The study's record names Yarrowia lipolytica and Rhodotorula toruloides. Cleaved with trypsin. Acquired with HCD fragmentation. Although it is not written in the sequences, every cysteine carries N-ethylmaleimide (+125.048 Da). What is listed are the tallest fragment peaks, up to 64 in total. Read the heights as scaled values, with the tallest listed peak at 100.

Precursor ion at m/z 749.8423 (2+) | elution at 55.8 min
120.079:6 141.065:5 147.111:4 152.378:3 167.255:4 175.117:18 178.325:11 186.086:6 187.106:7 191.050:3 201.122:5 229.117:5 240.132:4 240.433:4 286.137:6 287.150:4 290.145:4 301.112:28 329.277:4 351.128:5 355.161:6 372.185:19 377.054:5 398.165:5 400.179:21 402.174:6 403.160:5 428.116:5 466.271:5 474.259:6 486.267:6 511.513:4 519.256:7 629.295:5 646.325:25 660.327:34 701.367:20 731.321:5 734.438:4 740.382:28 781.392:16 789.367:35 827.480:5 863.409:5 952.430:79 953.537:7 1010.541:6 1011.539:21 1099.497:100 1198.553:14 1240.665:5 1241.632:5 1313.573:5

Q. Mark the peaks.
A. 120.08 (imm F) | 175.12 (y1) | 186.09 (b3) | 286.14 (internal-ADV) | 290.15 (y2) | 301.11 (b4) | 372.19 (a5) | 400.18 (b5) | 474.26 (y4) | 660.33 (y6) | 789.37 (y7) | 952.43 (y8) | 1099.50 (y9) | 1198.55 (y10)

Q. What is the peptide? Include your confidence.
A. GGADVFYEGEIADR
Match probability: 0.99

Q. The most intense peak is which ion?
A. What appears at m/z 1099.497 is y9, namely the last 9 residues (FYEGEIADR), charge 1+.